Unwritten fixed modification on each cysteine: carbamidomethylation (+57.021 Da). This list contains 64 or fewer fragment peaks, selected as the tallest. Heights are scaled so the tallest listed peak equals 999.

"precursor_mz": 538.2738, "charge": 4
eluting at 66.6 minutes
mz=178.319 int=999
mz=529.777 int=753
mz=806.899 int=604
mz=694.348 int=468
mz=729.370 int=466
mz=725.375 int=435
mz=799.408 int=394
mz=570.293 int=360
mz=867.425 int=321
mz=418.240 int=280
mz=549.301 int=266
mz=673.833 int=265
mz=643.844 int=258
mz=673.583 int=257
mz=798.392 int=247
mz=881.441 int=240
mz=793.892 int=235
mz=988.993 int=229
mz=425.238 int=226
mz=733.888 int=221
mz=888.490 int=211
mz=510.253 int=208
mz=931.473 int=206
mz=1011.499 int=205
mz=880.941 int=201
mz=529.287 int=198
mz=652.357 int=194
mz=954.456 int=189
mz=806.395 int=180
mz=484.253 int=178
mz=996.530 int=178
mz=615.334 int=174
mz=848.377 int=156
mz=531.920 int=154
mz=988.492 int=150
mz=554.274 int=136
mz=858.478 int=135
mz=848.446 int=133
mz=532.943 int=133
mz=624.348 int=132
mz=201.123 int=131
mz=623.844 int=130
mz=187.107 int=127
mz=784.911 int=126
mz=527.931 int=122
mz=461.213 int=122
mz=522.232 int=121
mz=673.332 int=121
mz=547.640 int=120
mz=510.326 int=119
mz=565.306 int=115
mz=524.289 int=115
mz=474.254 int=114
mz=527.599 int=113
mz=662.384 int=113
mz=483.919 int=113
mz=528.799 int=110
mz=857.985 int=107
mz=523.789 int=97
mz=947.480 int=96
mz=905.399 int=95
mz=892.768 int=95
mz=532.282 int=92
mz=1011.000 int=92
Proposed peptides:
  TGNKFERPVTVGYMYM[Oxidation]LK | 99%
PTMs: oxidation on M16
Chemical formula: C97H152N24O27S2
Bond coverage: 14 of 17
Neutral mass: 2149.066 Da
Fragment annotation:
570.293	y4
461.213	y7++
554.274	z4
848.377	z6
905.399	z7
729.370	z12++
793.892	z13++
867.425	z14++
931.473	z15++
988.492	z16++
615.334	b11++
643.844	b12++
725.375	b13++
483.919	b13+++
527.599	b14+++
418.240	c4
565.306	c5
694.348	c6
474.254	c8++
523.789	c9++
623.844	c11++
652.357	c12++
733.888	c13++
799.408	c14++
880.941	c15++
954.456	c16++
1011.000	c17++
201.123	int(VT)
484.253	b13+++ iso1
524.289	c9++ iso1
527.931	b14+++ iso1
624.348	c11++ iso1
881.441	c15++ iso1
988.993	z16++ iso1
1011.499	c17++ iso1

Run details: Recorded for this sample: organism: Homo sapiens; method: Orbitrap Fusion Lumos, trypsin digest, EThcD. Peptides were produced with trypsin as the protease. The fragments were produced by EThcD.